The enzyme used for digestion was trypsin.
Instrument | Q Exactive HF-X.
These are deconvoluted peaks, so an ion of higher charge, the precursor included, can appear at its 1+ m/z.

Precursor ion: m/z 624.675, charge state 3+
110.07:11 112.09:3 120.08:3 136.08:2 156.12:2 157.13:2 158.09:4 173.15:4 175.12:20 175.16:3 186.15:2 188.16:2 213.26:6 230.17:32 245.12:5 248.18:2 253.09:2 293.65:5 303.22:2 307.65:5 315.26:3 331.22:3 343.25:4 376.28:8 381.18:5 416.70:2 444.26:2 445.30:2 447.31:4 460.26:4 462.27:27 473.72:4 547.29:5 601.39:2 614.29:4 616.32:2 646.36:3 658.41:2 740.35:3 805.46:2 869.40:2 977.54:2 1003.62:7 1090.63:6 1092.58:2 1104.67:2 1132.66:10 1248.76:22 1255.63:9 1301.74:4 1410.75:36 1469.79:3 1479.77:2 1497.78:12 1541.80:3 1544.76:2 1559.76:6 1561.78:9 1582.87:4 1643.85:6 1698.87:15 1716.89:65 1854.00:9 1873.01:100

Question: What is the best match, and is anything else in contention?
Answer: (tmt)-TESVK(tmt)EYDSISR
Posterior probability: 99%

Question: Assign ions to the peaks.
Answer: 1410.75 b8, 230.17 tag ion, 462.27 y4, 175.12 y1, 1497.78 b9, 1132.66 b6, 1003.62 b5, 245.12 y2-NH3, 547.29 b3, 158.09 y1-NH3, 460.26 b2, 740.35 y6, 646.36 b4, 1541.80 y11, 1469.79 a9, 331.22 b1, 112.09 immonium R-NH3, 1479.77 b9-H2O, 1104.67 a6, 136.08 immonium Y, 869.40 y7, 444.26 y4-H2O, 303.22 a1

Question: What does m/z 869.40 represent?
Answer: Peak at m/z 869.40, assigned y7: the last 7 residues (EYDSISR), charge 1+.

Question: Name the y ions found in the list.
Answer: y1, y4, y6, y7 and y11.